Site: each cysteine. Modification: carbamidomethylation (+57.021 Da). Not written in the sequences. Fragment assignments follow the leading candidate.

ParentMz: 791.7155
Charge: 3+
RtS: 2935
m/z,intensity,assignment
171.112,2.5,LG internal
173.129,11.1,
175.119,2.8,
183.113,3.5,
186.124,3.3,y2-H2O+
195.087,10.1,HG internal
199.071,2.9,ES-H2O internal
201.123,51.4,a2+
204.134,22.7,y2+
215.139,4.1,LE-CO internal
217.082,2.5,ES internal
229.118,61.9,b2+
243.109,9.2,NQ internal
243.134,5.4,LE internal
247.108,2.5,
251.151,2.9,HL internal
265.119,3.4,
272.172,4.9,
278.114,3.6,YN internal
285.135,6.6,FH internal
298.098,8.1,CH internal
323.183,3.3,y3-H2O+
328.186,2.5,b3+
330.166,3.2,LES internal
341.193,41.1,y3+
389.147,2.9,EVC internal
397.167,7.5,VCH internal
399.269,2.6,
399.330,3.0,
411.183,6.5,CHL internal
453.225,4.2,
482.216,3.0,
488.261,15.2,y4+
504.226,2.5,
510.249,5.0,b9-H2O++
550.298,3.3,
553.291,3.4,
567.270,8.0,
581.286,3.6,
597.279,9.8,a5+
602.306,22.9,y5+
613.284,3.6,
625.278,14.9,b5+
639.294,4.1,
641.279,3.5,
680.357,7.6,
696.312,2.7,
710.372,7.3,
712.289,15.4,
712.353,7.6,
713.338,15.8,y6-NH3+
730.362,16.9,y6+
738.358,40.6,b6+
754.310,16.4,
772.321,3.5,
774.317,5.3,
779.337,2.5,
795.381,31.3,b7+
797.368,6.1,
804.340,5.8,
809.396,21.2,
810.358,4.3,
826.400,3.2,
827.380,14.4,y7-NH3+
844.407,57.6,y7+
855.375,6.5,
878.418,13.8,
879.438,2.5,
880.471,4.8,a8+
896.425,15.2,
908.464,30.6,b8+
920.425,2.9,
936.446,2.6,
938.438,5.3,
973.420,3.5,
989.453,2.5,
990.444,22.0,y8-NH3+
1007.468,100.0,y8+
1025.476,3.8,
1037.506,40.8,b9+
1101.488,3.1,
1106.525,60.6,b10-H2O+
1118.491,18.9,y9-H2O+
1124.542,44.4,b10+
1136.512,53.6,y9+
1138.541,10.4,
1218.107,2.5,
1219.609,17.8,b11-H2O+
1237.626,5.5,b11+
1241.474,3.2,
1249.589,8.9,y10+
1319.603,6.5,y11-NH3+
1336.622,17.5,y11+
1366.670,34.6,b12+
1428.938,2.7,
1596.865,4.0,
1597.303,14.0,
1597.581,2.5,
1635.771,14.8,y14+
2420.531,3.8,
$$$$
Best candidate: VEVCHLGLESLEYNQNFHGK (99%)
Elemental formula: C104H157N29O33S
Measured neutral mass: 2372.125 Da
Order taken from the database: V1-E2, C4-H5, G19-K20

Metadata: Sample species: Schistosoma mansoni. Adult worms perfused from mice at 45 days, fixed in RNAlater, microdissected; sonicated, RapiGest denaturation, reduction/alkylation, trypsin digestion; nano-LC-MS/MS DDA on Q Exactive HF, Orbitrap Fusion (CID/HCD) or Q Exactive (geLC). Experimental condition: material: esophageal fragment; time: adult, 45 days after mouse infection. Digest: trypsin.